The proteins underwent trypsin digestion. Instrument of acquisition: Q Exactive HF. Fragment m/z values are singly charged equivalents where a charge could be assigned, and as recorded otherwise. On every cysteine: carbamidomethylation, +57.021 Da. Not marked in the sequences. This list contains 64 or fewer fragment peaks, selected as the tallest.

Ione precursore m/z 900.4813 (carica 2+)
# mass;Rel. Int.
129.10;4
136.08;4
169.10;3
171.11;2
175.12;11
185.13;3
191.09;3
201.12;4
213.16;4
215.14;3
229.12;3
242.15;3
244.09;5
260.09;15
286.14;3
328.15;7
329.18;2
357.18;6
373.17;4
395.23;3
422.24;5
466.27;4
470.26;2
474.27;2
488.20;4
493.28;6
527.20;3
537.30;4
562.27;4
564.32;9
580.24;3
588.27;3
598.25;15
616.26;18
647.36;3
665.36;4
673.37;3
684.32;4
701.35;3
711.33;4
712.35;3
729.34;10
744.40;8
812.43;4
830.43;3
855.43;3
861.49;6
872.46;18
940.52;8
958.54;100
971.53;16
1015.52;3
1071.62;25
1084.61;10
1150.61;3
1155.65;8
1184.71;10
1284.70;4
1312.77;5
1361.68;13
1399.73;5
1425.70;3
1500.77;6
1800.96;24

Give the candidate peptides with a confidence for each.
{"SGDLDGAILPPNLAATFK": "99%"}

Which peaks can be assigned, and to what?
129.10 y1-H2O
185.13 internal-AI
201.12 internal-DL-CO
229.12 internal-DL
242.15 internal-GAI
244.09 internal-DGA
260.09 b3
286.14 internal-GDL
357.18 internal-LDGA
373.17 b4
395.23 y3
422.24 internal-LPPN
466.27 y4
488.20 b5
493.28 internal-PPNLA
537.30 y5
564.32 internal-PPNLAA
588.27 a7
598.25 b7-H2O
616.26 b7
701.35 a8
711.33 b8-H2O
729.34 b8
861.49 y8
940.52 y9-H2O
958.54 y9
1071.62 y10
1184.71 y11
1312.77 y13

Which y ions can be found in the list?
y3, y4, y5, y8, y9, y10, y11 and y13.

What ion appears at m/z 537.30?
m/z: 537.30 | Ion: y5 | Description: the last 5 residues (AATFK), charge 1+

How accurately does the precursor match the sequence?
Expected m/z 900.4805; deviation +0.9 ppm.